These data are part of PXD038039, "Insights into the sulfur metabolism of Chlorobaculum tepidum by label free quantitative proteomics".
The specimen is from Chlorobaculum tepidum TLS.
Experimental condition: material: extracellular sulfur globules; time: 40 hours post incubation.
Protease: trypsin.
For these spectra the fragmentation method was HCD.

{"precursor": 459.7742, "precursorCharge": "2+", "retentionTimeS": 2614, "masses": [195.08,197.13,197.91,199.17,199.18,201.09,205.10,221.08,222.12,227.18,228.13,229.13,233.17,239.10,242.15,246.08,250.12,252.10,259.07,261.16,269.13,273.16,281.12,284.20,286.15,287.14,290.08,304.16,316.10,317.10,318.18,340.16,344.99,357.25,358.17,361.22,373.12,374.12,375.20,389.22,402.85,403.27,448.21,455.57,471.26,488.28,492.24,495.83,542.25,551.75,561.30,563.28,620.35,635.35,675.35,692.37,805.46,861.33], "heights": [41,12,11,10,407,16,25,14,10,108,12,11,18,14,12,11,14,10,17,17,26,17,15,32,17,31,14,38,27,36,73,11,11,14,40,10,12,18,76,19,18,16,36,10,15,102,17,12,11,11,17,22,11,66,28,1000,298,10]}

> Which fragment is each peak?
304.16 y2 +ER | 375.20 y3 +A | 488.28 y4 +L | 635.35 y5 +F | 318.18 y5(2+) | 692.37 y6 +G | 805.46 y7 +L | 227.18 b2 +IL | 284.20 b3 +G | 286.15 y2-18 | 287.14 y2-17 | 358.17 y3-17 | 471.26 y4-17 | 675.35 y6-17 | 199.18 a2 | 201.09 int AE | 205.10 int GF | 233.17 int FL-28 | 261.16 int FL | 389.22 int GFLA

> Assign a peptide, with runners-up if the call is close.
ILGFLAER, confident